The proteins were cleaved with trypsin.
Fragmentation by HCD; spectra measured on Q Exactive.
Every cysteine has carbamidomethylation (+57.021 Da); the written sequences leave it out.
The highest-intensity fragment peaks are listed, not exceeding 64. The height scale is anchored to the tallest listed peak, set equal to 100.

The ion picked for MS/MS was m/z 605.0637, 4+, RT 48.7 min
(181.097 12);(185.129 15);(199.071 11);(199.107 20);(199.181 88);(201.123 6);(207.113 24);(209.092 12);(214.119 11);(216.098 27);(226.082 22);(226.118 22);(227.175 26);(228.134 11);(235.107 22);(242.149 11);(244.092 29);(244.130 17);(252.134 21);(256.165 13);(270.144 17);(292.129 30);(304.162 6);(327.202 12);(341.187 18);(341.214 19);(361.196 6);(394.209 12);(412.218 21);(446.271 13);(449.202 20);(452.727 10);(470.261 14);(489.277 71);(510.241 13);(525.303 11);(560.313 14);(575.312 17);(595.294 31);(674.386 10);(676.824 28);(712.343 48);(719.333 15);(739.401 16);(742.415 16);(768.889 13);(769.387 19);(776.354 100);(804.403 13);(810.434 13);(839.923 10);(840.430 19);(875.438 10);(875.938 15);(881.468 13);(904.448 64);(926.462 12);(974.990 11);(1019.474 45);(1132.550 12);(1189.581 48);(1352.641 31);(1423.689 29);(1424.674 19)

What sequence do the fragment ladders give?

The neutral mass calculated from the precursor m/z 605.0637 and charge 4+ is 2416.226 Da.

y series from the C-terminal end, starting value H2O + H+ (19.018):
y2 304.162: +285.144 = a gap consistent with E + R, or V + W
y4 489.277: +185.115 = a gap consistent with G + K
y6 719.333: +230.056 = maybe D + D
y7 776.354: +57.021 = G
y8 904.448: +128.094 = K
y9 1019.474: +115.026 = D
y10 1132.550: +113.076 = L/I
y11 1189.581: +57.031 = G
y12 1352.641: +163.060 = Y
y13 1423.689: +71.048 = A
Remaining mass between the last y ion and MH+: 993.54 = a stretch that the mass alone does not identify

b series, read from the N-terminus, starting from a proton (1.007):
b2 227.175: +226.168 = maybe L/I + L/I
b3 341.214: +114.039 = N
b4 470.261: +129.047 = E
b ion 739.401: +269.140 = a stretch that the mass alone does not identify
b ion 810.434: +71.033 = A
b ion 881.468: +71.034 = A

Across the two ladders, b 881.468 to the complement of y 1423.689: 113.08 = L/I

Together the steps give [226.168 Da]NE[269.140 Da]AALAYGLDKG[230.056 Da][185.115 Da][285.144 Da], with each open stretch written as its mass. Each L may be isoleucine.

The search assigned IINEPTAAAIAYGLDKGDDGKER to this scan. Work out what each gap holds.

II weighs 226.168, for the gap of 226.168.
PTA weighs 269.138, for the gap of 269.140.
DD weighs 230.054, for the gap of 230.056.
GK weighs 185.116, for the gap of 185.115.
ER weighs 285.144, for the gap of 285.144.
Peptide mass: 2416.223 Da (calculated).

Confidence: confident
Fragment ions:
  181.097 internal-PT-18
  185.129 internal-AI
  199.107 internal-PT
  199.181 a2
  207.113 internal-AY-28
  214.119 internal-AAA
  216.098 internal-NE-28
  226.082 internal-NE-18
  227.175 b2
  228.134 internal-IN
  235.107 internal-AY
  244.092 internal-NE
  244.130 internal-DK
  252.134 internal-PTA-18
  256.165 internal-AAI
  270.144 internal-PTA
  292.129 internal-AYG
  304.162 y2
  327.202 internal-AAAI
  341.214 b3
  412.218 internal-PTAAA
  449.202 internal-YGLD
  452.727 y8^2+
  470.261 b4
  489.277 y4
  510.241 y9^2+
  525.303 internal-PTAAAI
  595.294 y11^2+
  676.824 y12^2+
  712.343 y13^2+
  719.333 y6
  739.401 b7
  768.889 y14^2+
  769.387 y14^2+ M+1
  776.354 y7
  804.403 y15^2+
  810.434 b8
  839.923 y16^2+
  840.430 y16^2+ M+1
  875.438 y17^2+
  875.938 y17^2+ M+1
  881.468 b9
  904.448 y8
  1019.474 y9
  1132.550 y10
  1189.581 y11
  1352.641 y12
  1423.689 y13